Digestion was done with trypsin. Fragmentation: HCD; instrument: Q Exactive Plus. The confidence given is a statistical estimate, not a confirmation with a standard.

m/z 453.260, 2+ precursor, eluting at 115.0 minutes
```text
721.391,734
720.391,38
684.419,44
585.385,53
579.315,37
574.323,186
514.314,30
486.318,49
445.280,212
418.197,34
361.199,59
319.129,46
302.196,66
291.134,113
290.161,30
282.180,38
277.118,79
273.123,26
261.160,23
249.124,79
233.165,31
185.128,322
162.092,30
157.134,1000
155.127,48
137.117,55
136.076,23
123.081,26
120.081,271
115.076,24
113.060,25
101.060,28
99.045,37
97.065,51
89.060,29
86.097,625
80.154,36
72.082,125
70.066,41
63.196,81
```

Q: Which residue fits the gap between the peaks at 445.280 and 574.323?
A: The match is glutamate (E): gap 129.043, residue mass 129.043.

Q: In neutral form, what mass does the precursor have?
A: The expression (m/z − 1.00728) × 2 evaluates to 904.505 Da.

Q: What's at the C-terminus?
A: Arginine, R.

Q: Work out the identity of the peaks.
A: 157.134 a2 | 721.391 b6 | 86.097 immonium L/I | 185.128 b2 | 120.081 immonium F | 445.280 y3 | 574.323 y4 | 277.118 internal FE | 249.124 internal FE-CO | 361.199 y5++ | 233.165 internal IF-CO | 261.160 internal IF

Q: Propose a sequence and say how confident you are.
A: AIFEFLR[Label:13C(6)15N(4)]
ID confidence: probable

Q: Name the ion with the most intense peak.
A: mz=157.134; ion=a2; description=the first 2 residues (AI), charge 1+, minus CO

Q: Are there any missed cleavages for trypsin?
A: No site was missed.

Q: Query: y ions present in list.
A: y3, y4 and y5.